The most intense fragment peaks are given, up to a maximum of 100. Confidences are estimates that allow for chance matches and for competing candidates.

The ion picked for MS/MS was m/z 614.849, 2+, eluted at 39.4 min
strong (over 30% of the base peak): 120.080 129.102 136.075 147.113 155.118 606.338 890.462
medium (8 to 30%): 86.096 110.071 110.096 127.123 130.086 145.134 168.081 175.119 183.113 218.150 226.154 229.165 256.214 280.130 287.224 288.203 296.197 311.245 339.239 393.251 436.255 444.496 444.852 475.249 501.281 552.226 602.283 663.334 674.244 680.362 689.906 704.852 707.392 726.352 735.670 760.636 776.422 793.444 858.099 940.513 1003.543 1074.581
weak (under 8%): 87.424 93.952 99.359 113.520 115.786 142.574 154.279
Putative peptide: (+26)-KALPEDIFAAK, good, 90%
Modifications: an acetaldehyde adduct on the N-terminus
Theoretical neutral mass: 1227.6863 Da
Matched intensity: 63%
Backbone bonds with an ion: 8 of 10
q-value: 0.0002
Observed mass: 1227.683 Da
Stretches of unproven order: P4-D6
Annotation:
890.462: y8
606.338: p-NH3++
129.102: y1-H2O
147.113: y1
155.118: b1
120.080: immonium F
339.239: b3
86.096: immonium L/I
793.444: b7
1003.543: y9
226.154: b2
680.362: b6
127.123: a1
1074.581: y10
663.334: b6-NH3
218.150: y2
130.086: y1-NH3
436.255: y4
602.283: internal PEDIF
776.422: b7-NH3
940.513: b8
311.245: a3

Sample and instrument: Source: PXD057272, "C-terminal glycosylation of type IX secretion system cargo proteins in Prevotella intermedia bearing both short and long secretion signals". This one is from Prevotella intermedia ATCC 25611 = DSM 20706. Recorded for this sample: strain: ATCC 25611; medium: brain-heart infusion and tryptic soy broth with hemin, vitamin K and cysteine; time: 24 h growth. Proteolysis was carried out with trypsin. Instrument = Orbitrap Fusion Lumos.